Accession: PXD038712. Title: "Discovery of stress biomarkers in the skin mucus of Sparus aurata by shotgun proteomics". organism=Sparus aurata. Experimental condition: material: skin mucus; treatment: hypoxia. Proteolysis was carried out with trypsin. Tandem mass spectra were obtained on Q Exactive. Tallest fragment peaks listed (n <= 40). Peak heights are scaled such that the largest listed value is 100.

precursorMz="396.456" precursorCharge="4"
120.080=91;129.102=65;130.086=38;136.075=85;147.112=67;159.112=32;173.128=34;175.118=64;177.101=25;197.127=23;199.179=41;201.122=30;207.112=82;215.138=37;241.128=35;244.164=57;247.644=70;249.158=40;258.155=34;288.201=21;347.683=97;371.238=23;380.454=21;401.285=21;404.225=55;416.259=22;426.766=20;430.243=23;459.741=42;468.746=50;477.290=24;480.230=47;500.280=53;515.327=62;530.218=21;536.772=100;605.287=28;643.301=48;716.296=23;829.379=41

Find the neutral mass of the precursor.
1581.795 Da. Working: subtract the proton mass 1.00728 from the m/z, then multiply by 4.

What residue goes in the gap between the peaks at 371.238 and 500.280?
Subtraction gives 129.042, which matches the residue mass of glutamate (E) (129.043).

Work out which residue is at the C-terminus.
The residue is arginine (R).

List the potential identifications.
  TRLEM[Oxidation]EIAEYRR [99%]

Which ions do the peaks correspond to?
136.075 imm(Y), 175.118 y1, 241.128 b2-NH3, 247.644 y3++, 258.155 b2, 347.683 y5++, 371.238 b3, 380.454 prec-CH4SO++++, 404.225 y6++, 459.741 y7-H2O++, 468.746 y7++, 500.280 b4

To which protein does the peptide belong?
Keratin, type I cytoskeletal 13-like (LOC115575999, A0A671WEC4), residues 390 to 401; number of other genes with the same peptide: 3.

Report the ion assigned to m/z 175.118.
The m/z 175.118 peak is y1, meaning the last residue (R), charge 1+.